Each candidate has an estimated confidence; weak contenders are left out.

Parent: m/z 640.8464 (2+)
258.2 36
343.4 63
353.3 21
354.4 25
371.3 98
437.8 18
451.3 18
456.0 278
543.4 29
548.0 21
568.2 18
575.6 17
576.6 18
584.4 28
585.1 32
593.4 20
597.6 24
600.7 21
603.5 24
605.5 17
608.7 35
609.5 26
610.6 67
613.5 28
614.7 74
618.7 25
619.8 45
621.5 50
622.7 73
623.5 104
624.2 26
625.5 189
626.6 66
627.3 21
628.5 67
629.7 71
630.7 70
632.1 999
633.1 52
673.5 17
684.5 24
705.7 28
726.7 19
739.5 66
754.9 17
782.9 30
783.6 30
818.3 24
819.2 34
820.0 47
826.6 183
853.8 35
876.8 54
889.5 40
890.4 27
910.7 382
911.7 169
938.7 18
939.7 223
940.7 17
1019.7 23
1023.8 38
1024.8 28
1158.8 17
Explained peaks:
- b2, 258.2
- b3-H2O, 353.3
- b3-NH3, 354.4
- b3, 371.3
- b4-NH3, 451.3
- y9++, 456.0
- y6, 625.5
- y6 iso1, 626.6
- parent-H2O++, 632.1
- y9, 910.7
- y9 iso1, 911.7
- y10, 1023.8
- y10 iso1, 1024.8
Likeliest peptide: QEIPSTPGQPVK
Match confidence: high, 99%
Elemental formula: C56H93N15O19 | Mass error: +0.8 ppm | Share of listed intensity explained: 52% | Bond coverage: 3 of 11 | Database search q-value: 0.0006 | Neutral mass: 1279.678 Da

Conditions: The sample was prepared from Selaginella moellendorffii. Sample details: run type: fraction series; material: green tissue; extract: native protein extract, size exclusion chromatography; fraction: SEC fraction 23. The protease used was trypsin. Which instrument? Orbitrap Fusion Lumos. The fragment scans are low resolution (about ±0.5 m/z).